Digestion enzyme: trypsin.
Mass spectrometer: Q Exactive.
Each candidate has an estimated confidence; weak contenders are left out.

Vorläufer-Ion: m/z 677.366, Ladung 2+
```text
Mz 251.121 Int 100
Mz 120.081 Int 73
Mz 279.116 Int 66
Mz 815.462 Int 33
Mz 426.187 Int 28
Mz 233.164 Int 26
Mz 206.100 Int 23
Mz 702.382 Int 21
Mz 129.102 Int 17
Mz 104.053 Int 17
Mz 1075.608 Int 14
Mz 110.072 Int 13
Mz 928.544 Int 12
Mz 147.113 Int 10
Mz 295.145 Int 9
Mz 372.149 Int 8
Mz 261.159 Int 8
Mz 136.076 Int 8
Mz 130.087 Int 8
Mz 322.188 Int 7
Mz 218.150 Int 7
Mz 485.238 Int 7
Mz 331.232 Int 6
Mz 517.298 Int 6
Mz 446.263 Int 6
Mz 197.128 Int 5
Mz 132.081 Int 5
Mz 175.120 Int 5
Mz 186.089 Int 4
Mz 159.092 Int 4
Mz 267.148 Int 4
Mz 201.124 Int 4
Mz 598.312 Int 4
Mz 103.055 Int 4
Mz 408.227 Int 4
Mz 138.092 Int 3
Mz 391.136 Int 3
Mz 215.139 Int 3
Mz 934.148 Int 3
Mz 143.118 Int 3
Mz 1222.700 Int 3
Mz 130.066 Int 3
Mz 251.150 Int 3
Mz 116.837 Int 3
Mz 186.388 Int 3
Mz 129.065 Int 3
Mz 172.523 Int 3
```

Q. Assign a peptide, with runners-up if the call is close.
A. MFFIINAADLAK, 0.99

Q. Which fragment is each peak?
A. imm(M) (104.053), imm(F) (120.081), y1-H2O (129.102), y1-NH3 (130.087), y1 (147.113), int(NA) (186.089), y2-NH3 (201.124), y2 (218.150), int(FI-CO) (233.164), a2 (251.121), int(FI) (261.159), int(FF-CO) (267.148), b2 (279.116), int(FF) (295.145), y3 (331.232), int(NAAD) (372.149), y8++ (408.227), b3 (426.187), y4 (446.263), y5 (517.298), y7 (702.382), y8 (815.462), y9 (928.544), y10 (1075.608), y11 (1222.700)